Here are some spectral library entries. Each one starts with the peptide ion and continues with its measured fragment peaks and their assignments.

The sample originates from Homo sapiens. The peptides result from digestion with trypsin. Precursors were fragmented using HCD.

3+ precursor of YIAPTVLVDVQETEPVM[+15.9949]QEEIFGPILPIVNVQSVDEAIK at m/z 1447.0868
155.081 4 internal GP
183.148 17 internal PI-28
211.143 18 internal PI
268.164 10 internal GPI
276.100 4 internal M[+15.9949]Q
280.164 4 internal PTV-18
298.174 4 internal PTV
324.226 9 internal PIL
344.162 6 internal PVM[+15.9949]
353.253 5
381.247 5 internal GPIL
387.150 4 internal QEE
387.237 5
411.257 6 internal PTVL
424.254 4 internal PIVN
460.274 5 y4
472.219 7 internal PVM[+15.9949]Q
482.296 3
500.320 7
510.327 6 internal PTVLV
523.321 5 internal PIVNV
528.319 7
534.183 7 internal M[+15.9949]QEE
575.300 12 y5
581.362 4
601.259 10 internal PVM[+15.9949]QE
625.353 8 internal PTVLVD
627.346 7 b6-18
645.357 10 b6
647.266 4
696.388 4
706.390 15 y13(2+)
724.421 4
730.303 22 internal PVM[+15.9949]QEE
744.427 4
758.440 7 b7
761.399 12 y7
762.931 9 y14(2+)
839.500 4 b8-18
843.385 15
857.509 11 b8
868.000 10 y16(2+)
872.431 4 y8-17
889.458 12 y8
896.517 4 y17(2+)
972.558 6
988.526 7 y9
990.450 7
1047.475 6
1053.586 4 b10-18
1071.607 9 b10
1102.568 20 y10
1199.675 4
1201.639 15 y11
1257.610 3
1265.661 4
1328.704 5 b12
1411.771 100 y13
1524.853 12 y14
1540.778 5 b14-18
1558.793 7 b14
1734.993 13 y16
1792.013 13 y17
1939.083 7 y18
Confidence: 0.99

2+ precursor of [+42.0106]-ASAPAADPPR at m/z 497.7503
101.071 3
110.071 10
116.408 3
127.086 2
128.107 6
129.102 13
130.086 3
136.076 6
141.102 10 internal AP-28
147.113 8
155.081 6
165.065 7
169.097 13 internal AP
173.092 8 a2
175.118 12 y1
183.076 33 b2-18
187.143 4
201.087 14 b2
215.136 3
222.509 2
226.119 4
236.104 5
240.132 5 internal APA
249.143 4
254.113 19 b3-18
272.122 3 b3
280.132 3
285.670 3
290.663 10
294.149 4
333.208 10
342.213 25
355.161 24 internal PAAD
362.193 77 y7(2+)
366.914 2
369.224 100 y3
382.711 3
404.202 3
405.182 3
420.729 6
440.229 4
460.249 3
469.240 4
484.250 6 y4
489.238 3 precursor-17(2+)
533.239 4
550.267 6
555.287 17 y5
580.321 5
585.334 8
598.333 11
626.323 23 y6
649.331 12
711.341 9
714.379 12
723.378 69 y7
763.435 4
764.425 4
778.379 9
779.359 4
794.416 18 y8
840.378 4
879.451 5
881.443 7 y9
Confidence: 0.99